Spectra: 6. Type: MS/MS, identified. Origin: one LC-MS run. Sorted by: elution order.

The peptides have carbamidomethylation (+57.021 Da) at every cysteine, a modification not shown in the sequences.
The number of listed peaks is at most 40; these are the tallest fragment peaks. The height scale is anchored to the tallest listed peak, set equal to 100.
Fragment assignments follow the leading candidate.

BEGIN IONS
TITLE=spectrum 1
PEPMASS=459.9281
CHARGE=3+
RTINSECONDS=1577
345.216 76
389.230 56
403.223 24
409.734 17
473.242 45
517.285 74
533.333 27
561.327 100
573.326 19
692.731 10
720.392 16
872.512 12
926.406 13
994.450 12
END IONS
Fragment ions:
345.22,y3 +PTK
573.33,y5 +ID
720.39,y6 +F
561.33,b5
403.22,b7^2 +PF
517.29,b9^2 +ID
533.33,a5
473.24,internal PFID
Best hit: LGRPHPFIDPTK (confidence 0.90)
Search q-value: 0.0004

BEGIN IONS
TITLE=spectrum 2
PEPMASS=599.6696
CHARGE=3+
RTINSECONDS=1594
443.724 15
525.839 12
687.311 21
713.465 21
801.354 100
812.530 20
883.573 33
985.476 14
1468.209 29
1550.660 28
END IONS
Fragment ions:
713.47,y6
812.53,y7 +V
883.57,y8 +A
687.31,b6
801.35,b7 +N
985.48,b9 +IA
Best hit: RSNEAENIAVVEKPLK (confidence 0.90)
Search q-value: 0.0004

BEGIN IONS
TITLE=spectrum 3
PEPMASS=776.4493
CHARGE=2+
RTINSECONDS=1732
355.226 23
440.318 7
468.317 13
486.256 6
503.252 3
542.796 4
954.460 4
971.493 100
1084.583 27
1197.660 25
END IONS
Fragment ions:
503.25,y4
971.49,y8
486.26,y8^2
1084.58,y9 +I
542.80,y9^2
1197.66,y10 +I
468.32,b5
954.46,y8-NH3
Best hit: LGAIIIPNKEEAQR (confidence 0.90)
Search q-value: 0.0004

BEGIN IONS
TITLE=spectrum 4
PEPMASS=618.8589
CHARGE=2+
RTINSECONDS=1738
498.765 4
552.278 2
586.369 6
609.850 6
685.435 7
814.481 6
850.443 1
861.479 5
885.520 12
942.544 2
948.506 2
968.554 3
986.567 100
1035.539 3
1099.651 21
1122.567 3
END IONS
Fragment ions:
586.37,y6
685.44,y7 +V
814.48,y8 +E
885.52,y9 +A
986.57,y10 +T
1099.65,y11 +I
552.28,b5
850.44,b9
968.55,y10-H2O
609.85,precursor-H2O^2
Best hit: HITAEVGAAVLR (confidence 0.99)
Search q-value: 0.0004

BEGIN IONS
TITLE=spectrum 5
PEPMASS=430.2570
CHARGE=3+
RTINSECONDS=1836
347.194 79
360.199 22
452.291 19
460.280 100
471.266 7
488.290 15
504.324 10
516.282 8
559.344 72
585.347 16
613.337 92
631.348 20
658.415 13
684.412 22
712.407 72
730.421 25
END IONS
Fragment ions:
347.19,y3 +AEK
460.28,y4 +L
559.34,y5 +V
658.42,y6 +V
631.35,b5
730.42,b6 +V
613.34,b5-H2O
712.41,b6-H2O
488.29,internal KPYV
Best hit: ELKPYVVLAEK (confidence 0.90)
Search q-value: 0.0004

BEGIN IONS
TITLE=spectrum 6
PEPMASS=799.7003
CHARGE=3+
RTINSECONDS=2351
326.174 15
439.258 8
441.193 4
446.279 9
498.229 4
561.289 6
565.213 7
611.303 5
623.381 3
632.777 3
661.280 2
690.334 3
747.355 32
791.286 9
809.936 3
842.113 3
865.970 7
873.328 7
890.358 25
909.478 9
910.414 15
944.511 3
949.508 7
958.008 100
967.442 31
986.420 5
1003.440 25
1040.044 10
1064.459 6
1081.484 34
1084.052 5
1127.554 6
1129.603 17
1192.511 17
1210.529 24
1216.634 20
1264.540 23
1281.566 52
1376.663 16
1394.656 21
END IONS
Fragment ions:
561.29,y5
690.33,y6 +E
747.36,y7 +G
910.41,y8 +Y
967.44,y9 +G
1081.48,y10 +N
1210.53,y11 +E
1281.57,y12 +A
1394.66,y13 +I
791.29,b7
890.36,b8 +V
1003.44,b9 +I
1064.46,y10-NH3
1192.51,y11-H2O
1264.54,y12-NH3
632.78,y12-NH3^2
873.33,b8-NH3
986.42,b9-NH3
326.17,internal PEV
439.26,internal PEVI
623.38,internal PEVIIA
Best hit: DNYGDPEVIIAENGYGEDLGEK (confidence 0.99)
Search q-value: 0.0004

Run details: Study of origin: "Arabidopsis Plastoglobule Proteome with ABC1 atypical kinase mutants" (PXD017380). This sample is of Arabidopsis thaliana origin. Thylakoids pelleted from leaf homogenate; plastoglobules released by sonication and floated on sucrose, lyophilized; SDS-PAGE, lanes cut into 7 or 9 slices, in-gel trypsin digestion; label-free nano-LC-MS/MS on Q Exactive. Recorded for this sample: strain: Col-0; time: 2.5 weeks growth; medium: soil, 16 hour photoperiod. Digest: trypsin. MS instrument: Q Exactive.